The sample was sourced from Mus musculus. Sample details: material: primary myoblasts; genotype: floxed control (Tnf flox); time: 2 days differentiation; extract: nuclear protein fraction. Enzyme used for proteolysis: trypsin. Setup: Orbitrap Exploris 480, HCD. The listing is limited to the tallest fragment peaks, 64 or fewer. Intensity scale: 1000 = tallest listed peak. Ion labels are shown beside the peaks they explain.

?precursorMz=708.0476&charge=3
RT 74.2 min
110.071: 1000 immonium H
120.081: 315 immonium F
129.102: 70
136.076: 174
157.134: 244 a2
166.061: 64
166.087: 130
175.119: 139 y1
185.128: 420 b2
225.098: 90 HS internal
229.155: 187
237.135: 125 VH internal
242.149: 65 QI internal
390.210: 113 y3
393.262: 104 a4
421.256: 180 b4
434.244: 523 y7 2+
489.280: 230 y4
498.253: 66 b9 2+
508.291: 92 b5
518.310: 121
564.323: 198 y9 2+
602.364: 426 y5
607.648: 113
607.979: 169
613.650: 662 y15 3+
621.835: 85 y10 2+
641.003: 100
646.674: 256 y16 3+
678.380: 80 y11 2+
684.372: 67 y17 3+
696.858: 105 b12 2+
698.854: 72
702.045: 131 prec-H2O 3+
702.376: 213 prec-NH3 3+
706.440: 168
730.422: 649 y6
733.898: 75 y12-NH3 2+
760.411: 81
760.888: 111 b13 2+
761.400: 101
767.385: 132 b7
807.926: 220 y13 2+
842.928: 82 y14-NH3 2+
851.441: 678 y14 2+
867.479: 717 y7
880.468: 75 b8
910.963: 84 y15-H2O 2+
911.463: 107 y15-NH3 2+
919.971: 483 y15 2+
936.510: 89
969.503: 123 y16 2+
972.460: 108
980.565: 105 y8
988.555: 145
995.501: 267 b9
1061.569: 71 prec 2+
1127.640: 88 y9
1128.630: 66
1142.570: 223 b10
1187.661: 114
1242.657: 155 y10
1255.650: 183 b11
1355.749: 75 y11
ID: ALVHSMQIDFIHQLVQSR
ID confidence: 99%
Formula: C94H152N28O26S
Precursor error: +2.7 ppm
Intensity explained: 84%
Cleavages seen: 15 of 17